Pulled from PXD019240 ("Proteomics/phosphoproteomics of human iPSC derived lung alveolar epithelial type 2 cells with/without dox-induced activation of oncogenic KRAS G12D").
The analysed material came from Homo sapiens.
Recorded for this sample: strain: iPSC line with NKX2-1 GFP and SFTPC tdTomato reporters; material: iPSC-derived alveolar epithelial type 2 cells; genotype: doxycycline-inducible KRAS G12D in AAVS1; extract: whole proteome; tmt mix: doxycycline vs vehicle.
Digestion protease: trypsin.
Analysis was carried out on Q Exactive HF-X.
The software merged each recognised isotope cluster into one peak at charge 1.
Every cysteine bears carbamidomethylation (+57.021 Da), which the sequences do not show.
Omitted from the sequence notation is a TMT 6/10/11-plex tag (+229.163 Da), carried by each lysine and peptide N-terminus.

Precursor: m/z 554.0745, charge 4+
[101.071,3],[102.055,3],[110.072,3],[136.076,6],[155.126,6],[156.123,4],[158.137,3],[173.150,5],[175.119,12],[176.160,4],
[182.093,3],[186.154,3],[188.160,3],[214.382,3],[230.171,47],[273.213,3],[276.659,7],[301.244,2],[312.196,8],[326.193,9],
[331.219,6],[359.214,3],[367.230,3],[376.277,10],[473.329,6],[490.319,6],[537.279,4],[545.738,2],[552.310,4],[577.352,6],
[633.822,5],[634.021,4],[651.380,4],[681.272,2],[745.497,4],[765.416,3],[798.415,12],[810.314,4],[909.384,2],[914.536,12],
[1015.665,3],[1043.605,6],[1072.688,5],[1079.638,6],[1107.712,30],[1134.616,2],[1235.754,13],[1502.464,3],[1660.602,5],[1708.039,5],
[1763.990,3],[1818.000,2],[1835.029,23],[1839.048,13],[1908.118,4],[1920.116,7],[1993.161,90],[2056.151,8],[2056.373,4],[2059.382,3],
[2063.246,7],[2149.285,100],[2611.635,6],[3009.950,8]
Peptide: EM(+15.99)KDYGPAKGGK
Confidence: 0.90
Modified residues: oxidation on M2; Share of listed intensity explained: 20%; Bond coverage: 7 of 11; Species: Homo sapiens; Order not fixed by the main ion series: K3-D4, P7-K9
Ion assignments: 376.277 y1 | 490.319 y3 | 1015.665 y6 | 1072.688 y7 | 1235.754 y8 | 1708.039 y10 | 359.214 b1 | 914.536 b4-CH4SO | 1134.616 b6-CH4SO | 331.219 a1 | 102.055 immonium E | 136.076 immonium Y | 230.171 tag ion